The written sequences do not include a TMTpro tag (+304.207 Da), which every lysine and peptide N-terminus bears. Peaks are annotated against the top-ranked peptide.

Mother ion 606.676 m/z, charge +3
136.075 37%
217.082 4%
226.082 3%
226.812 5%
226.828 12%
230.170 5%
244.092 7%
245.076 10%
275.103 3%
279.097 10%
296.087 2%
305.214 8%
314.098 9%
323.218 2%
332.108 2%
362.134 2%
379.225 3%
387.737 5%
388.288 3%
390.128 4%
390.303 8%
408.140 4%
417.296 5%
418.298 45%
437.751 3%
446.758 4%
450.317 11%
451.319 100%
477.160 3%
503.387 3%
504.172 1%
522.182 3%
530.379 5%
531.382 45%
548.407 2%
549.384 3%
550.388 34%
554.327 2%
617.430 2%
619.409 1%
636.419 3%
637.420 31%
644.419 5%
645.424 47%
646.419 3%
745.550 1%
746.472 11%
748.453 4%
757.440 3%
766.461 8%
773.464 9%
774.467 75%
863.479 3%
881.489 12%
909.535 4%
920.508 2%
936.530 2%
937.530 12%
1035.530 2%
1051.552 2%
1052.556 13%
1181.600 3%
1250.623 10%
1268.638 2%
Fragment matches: y1 (451.319), y2 (550.388), y3 (637.420), y4 (766.461), y5 (881.489), b1 (418.298), b2 (531.382), b3 (645.424), b4 (774.467), b5 (937.530), b6 (1052.556), b7 (1181.600), b8 (1268.638), y3-H2O (619.409), y4-H2O (748.453), y5-H2O (863.479), b4-NH3 (757.440), b5-NH3 (920.508), b6-NH3 (1035.530), b8-H2O (1250.623), a1 (390.303), a2 (503.387), a3 (617.430), a4 (746.472), a5 (909.535), ES internal (217.082), NE-H2O internal (226.082), NE internal (244.092), DE internal (245.076), YD internal (279.097), DES-H2O internal (314.098), DES internal (332.108), EYD-H2O internal (390.128), EYD internal (408.140), NEYD internal (522.182), Imm-Y (136.075), cleaved tag (305.214)
Ranking:
* LINEYDESVK, firm
Modified residues: only the fixed ones; Formula: C69[13C]14H134N14[15N]4O26; Theoretical neutral mass: 1817.0068 Da; Bond coverage: 9 of 9; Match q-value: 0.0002; Source protein: 2-nitropropane dioxygenase (Bd2156, Q6ML62); Location: 315-324; Taxon: Bdellovibrio bacteriovorus; Residues the ladder does not order: none

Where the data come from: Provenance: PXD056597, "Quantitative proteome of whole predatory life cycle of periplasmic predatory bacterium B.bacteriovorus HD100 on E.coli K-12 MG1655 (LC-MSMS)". Sample organism: Bdellovibrio bacteriovorus HD100. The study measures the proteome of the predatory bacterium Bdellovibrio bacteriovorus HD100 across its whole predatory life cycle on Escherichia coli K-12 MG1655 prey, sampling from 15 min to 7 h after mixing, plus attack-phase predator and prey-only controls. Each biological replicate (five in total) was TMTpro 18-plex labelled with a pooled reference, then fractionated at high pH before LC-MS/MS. Conditions of this sample: strain: HD100 and K-12 MG1655; material: cell pellet; genotype: wild type; medium: Ca/HEPES buffer. Enzyme used for proteolysis: trypsin. The instrument in this experiment was Orbitrap Fusion Lumos.